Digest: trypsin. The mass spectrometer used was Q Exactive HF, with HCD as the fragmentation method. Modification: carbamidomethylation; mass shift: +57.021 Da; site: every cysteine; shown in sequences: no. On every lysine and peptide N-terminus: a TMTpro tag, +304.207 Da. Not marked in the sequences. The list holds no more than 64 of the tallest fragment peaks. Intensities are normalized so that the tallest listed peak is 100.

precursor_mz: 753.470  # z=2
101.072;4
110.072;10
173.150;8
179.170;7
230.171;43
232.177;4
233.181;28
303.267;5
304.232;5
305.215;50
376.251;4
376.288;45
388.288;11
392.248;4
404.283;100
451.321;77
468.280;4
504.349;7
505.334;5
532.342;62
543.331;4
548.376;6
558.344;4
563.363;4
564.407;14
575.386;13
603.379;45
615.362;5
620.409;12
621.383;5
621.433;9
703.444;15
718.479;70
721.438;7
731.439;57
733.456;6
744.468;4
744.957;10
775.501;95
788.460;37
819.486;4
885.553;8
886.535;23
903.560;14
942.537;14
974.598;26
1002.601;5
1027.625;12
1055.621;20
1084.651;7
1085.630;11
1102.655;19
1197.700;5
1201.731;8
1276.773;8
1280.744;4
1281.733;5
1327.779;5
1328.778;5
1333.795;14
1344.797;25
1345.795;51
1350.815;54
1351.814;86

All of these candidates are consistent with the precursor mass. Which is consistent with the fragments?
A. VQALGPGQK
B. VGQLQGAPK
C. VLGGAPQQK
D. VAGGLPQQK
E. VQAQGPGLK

E. The b and y ion matches total 9 for A, 5 for B, 4 for C, 6 for D and 15 for E.

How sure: high
Fragment matches: 101.07: imm Q, 305.22: whole tag, 376.29: a1, 404.28: b1, 451.32: y1, 504.35: a2, 532.34: b2, 564.41: y2, 575.39: a3, 603.38: b3, 621.43: y3, 703.44: a4, 718.48: y4, 731.44: b4, 744.47: prec-H2O 2+, 744.96: prec-NH3 2+, 775.50: y5, 788.46: b5, 886.54: y6-NH3, 903.56: y6, 942.54: b7, 974.60: y7, 1027.63: a8, 1055.62: b8, 1085.63: y8-NH3, 1102.66: y8